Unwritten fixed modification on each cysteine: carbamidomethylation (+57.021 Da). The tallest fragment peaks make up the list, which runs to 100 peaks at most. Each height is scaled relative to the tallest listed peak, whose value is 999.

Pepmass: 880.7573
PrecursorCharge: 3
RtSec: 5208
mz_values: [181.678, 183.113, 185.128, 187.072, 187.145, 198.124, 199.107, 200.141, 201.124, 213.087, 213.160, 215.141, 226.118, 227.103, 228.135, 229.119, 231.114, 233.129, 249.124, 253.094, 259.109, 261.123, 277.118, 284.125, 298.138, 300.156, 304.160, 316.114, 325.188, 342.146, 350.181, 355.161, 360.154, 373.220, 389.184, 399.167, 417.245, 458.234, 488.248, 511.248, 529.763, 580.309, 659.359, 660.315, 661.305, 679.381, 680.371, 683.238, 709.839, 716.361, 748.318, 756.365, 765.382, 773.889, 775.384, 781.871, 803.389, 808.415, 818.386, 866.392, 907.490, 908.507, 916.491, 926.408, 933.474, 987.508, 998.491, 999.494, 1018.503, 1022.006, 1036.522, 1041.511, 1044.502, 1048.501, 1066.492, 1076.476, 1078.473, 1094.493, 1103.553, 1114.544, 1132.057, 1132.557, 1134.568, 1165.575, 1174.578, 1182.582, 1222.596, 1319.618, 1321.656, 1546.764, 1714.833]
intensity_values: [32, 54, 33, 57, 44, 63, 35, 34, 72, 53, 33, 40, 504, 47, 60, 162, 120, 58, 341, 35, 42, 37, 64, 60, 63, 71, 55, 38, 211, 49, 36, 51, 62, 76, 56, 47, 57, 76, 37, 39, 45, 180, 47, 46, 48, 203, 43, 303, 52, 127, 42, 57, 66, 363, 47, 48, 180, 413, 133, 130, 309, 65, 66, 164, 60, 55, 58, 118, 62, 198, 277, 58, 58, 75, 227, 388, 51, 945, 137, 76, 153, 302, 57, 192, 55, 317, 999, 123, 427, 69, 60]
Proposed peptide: EFTGYGRDPAPQVGEEVEVYLER
Estimated confidence: firm, 99%
Could also be: none close
PTMs: none
Calculated monoisotopic mass: 2639.2504 Da
Measured neutral mass: 2639.250 Da
Order taken from the database: E1-F2, G6-D8, P9-A10, P11-Q12, E22-R23
Ions assigned:
187.07: internal-GE
198.12: internal-PQ-CO
200.14: internal-QV-CO
201.12: internal-EV-CO
213.09: internal-DP
226.12: internal-PQ
228.14: internal-QV
229.12: internal-EV
249.12: a2
259.11: b2-H2O
277.12: b2
284.13: internal-DPA
304.16: y2
316.11: internal-GEE
325.19: internal-PQV
360.15: b3-H2O
417.25: y3
511.25: internal-PQVGE
580.31: y4
660.32: b12 2+
679.38: y5
709.84: b13 2+
716.36: y12-H2O 2+
765.38: y13-NH3 2+
773.89: y13 2+
808.42: y6
907.49: y7
926.41: b8
1018.50: y8-H2O
1022.01: y18 2+
1036.52: y8
1066.49: a10
1076.48: b10-H2O
1094.49: b10
1103.55: y19 2+
1132.06: y20 2+
1132.56: y20 2+ isotope
1165.58: y9
1182.58: y21 2+
1222.60: y10
1319.62: b12
1321.66: y11
1546.76: y13
1714.83: y15

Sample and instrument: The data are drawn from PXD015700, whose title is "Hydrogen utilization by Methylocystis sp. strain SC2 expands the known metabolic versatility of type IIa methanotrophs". The biological source of the sample is Methylocystis hydrogenophila. Recorded for this sample: strain: SC2; material: cells. Digestion of the proteins employed trypsin. Measured on Q Exactive.